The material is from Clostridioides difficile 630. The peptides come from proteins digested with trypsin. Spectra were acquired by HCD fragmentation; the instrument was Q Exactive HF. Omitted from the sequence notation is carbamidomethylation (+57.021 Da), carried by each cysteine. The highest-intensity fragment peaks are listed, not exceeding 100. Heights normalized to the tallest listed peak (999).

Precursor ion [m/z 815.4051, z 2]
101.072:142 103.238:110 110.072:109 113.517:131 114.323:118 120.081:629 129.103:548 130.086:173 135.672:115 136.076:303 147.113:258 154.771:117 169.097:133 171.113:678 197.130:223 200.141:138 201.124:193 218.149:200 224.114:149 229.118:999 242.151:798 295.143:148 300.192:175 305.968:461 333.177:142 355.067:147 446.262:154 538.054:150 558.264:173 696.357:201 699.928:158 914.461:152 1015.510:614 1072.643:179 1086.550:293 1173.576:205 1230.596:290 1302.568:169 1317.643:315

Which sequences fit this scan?
LGAASGSATAFSYDLAK
How sure: high, 90%
Runners-up: n/a

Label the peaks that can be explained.
120.08	imm(F)
129.10	y1-H2O
130.09	y1-NH3
136.08	imm(Y)
147.11	y1
171.11	b2
200.14	y2-H2O
201.12	y2-NH3
218.15	y2
229.12	internal DL
242.15	b3
446.26	y4
696.36	y6
914.46	y8
1015.51	y9
1086.55	y10
1173.58	y11
1230.60	y12
1317.64	y13

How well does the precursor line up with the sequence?
With a calculated m/z of 815.4096, the error comes to -5.5 ppm.

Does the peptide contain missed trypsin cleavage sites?
Zero.

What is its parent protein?
Tagatose-6-phosphate kinase (fruK, Q185E1), residues 273 to 289.

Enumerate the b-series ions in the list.
b2 and b3.